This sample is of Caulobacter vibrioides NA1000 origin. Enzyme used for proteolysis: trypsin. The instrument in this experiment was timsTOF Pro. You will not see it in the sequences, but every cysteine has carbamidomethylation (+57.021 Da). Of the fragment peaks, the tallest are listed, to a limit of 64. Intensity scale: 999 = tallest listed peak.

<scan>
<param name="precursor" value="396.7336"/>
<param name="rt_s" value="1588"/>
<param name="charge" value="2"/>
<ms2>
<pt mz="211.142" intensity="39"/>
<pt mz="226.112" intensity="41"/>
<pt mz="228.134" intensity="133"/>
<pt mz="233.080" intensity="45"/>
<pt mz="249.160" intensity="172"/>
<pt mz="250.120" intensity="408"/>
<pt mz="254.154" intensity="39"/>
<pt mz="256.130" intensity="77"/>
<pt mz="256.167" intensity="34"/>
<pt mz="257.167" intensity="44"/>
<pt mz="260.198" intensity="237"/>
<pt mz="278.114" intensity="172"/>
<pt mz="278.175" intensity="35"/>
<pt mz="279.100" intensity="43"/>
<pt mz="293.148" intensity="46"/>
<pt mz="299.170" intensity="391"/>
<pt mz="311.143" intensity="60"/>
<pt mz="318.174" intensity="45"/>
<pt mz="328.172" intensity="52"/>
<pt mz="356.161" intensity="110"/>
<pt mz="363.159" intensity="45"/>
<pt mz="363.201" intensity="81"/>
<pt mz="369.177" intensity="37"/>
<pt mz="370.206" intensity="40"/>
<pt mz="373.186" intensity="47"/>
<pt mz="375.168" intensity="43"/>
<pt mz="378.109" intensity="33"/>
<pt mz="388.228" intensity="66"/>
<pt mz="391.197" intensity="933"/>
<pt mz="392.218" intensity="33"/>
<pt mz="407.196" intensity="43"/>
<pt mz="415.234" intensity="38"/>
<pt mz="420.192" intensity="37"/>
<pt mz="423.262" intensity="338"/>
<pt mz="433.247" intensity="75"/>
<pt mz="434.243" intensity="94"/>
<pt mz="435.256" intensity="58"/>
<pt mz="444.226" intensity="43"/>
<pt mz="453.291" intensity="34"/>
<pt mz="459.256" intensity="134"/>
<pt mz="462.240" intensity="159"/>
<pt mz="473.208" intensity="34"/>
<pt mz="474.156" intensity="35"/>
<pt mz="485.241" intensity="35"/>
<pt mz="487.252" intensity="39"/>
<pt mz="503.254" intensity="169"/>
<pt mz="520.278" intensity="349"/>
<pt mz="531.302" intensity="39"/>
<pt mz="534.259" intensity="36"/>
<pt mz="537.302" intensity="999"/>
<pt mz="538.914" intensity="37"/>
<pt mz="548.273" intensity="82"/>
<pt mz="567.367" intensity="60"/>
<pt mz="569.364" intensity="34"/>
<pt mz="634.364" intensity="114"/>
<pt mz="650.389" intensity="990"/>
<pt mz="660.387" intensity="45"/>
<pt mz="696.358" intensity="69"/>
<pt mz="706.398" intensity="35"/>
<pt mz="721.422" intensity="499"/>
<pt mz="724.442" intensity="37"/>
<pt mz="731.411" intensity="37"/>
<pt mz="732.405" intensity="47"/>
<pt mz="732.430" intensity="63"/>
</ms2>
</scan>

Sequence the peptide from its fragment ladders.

The neutral mass of the precursor (m/z 396.7336, 2+) is 791.453 Da.

y ladder, starting at 19.018 for water plus a proton, read from the C-terminus:
y2 260.198: +241.180 = maybe K + L/I; order not shown
y3 423.262: +163.064 = Y
y4 537.302: +114.040 = N
y5 650.389: +113.087 = L/I
y6 721.422: +71.033 = A
Intact peptide (MH+) less the final y ion: 71.04 = A

b series, read from the N-terminus, starting from a proton (1.007):
b? 256.167: +255.160 = maybe R + V; order not shown
b? 370.206: +114.039 = N
Delta mass, final b ion to full peptide (MH+ minus water): 404.24 = a gap, left open

That gives AALNY<241.180>; these steps do not settle the rest. L = Leu or Ile.

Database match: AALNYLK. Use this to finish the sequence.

LK weighs 241.179, for the gap of 241.180.
The peptide's calculated mass is 791.454 Da.

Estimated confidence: 0.99
Annotated peaks:
* 228.13 = internal LN
* 250.12 = internal NY-CO
* 256.17 = b3
* 260.20 = y2
* 278.11 = internal NY
* 299.17 = internal ALN
* 370.21 = b4
* 388.23 = p-NH3++
* 391.20 = internal LNY
* 423.26 = y3
* 520.28 = y4-NH3
* 537.30 = y4
* 650.39 = y5
* 721.42 = y6